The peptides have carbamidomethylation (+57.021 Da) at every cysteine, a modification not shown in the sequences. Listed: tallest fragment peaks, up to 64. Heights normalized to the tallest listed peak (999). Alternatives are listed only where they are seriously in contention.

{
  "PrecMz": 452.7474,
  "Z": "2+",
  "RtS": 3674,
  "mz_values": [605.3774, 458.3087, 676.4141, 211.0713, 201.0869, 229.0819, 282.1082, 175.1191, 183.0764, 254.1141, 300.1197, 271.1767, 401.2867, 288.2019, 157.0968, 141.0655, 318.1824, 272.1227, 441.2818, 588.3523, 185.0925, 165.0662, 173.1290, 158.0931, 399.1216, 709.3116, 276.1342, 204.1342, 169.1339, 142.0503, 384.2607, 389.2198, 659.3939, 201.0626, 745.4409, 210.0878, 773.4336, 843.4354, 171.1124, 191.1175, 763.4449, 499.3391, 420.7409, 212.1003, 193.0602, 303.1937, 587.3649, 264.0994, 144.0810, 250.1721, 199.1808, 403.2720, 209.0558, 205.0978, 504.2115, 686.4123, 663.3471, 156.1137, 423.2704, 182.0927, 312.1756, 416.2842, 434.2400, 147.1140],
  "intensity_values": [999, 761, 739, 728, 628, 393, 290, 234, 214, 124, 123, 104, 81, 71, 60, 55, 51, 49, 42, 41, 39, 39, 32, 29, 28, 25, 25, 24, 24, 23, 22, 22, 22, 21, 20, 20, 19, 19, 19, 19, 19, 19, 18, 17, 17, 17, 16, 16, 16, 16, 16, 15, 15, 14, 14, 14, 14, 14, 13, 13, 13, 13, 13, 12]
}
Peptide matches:
1) (+26)-DSAFGLLR | 0.90
Modifications: an acetaldehyde adduct on the N-terminus
Calculated monoisotopic mass: 903.4814 Da
Precursor error: -1.3 ppm
Explained intensity: 84%
Bonds covered: 7 of 7
Stretches of unproven order: none
Identified fragments: [(142.0503, "b1"), (158.0931, "y1-NH3"), (171.1124, "int GL"), (175.1191, "y1"), (201.0869, "a2"), (205.0978, "int FG"), (211.0713, "b2-H2O"), (229.0819, "b2"), (271.1767, "y2-NH3"), (272.1227, "a3"), (276.1342, "int AFG"), (282.1082, "b3-H2O"), (288.2019, "y2"), (300.1197, "b3"), (303.1937, "y5 2+"), (318.1824, "int FGL"), (384.2607, "y3-NH3"), (389.2198, "int AFGL"), (401.2867, "y3"), (441.2818, "y4-NH3"), (458.3087, "y4"), (504.2115, "b5"), (588.3523, "y5-NH3"), (605.3774, "y5"), (659.3939, "y6-NH3"), (676.4141, "y6"), (745.4409, "y7-H2O"), (763.4449, "y7")]

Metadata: The sample comes from Mus musculus. Washed mouse platelets stimulated with thrombin (0.5 U/ml, 5 min); releasate and pellet lysed in SDC, reduced, alkylated, trypsin-digested, StageTip cleanup; nanoLC C18 50 cm, 70 min gradient, Orbitrap DDA top-20 HCD. Sample conditions: genotype: wild type; material: platelet releasate; treatment: thrombin 0.5 U/ml; time: 5 min; sex: male. The sample was digested using trypsin. Run on Q Exactive HF, fragmented with HCD.